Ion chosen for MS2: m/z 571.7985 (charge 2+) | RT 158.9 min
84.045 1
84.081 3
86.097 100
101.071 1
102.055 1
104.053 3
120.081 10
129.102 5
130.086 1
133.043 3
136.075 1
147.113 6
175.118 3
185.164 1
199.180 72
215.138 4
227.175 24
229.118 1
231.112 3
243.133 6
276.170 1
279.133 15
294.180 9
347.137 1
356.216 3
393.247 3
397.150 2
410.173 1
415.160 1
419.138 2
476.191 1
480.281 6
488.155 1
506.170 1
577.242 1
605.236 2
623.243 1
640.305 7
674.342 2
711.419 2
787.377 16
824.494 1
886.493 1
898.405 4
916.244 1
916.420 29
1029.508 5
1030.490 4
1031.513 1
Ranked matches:
1. LLEFC(cam)SVFK - 99%
Chemical formula: C54H83N11O14S
Intensity explained: 86%
Organism: Homo sapiens
Neutral mass: 1141.582 Da
Residues whose order the peaks leave open: none
Fragment assignments: [(86.097, "imm L/I"), (199.180, "a2"), (916.420, "y7"), (227.175, "b2"), (787.377, "y6"), (120.081, "imm F"), (294.180, "y2"), (640.305, "y5"), (147.113, "y1"), (243.133, "LE internal"), (480.281, "y4"), (1029.508, "y8"), (129.102, "y1-H2O"), (898.405, "y7-H2O"), (215.138, "LE-CO internal"), (133.043, "imm C(cam)"), (356.216, "b3"), (84.081, "imm K-NH3"), (393.247, "y3"), (102.055, "imm E"), (130.086, "y1-NH3"), (347.137, "C(cam)SV internal"), (84.045, "imm E-H2O"), (276.170, "y2-H2O")]

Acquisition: Taxonomy: Homo sapiens. Conditions of this sample: strain: K562; treatment: none (nuclear proteome); extract: nuclear extract, FASP digest; method: label-free, SAX fractionation; fraction: SAX pH 6. The protein sample was treated with trypsin for digestion. Fragmentation | HCD.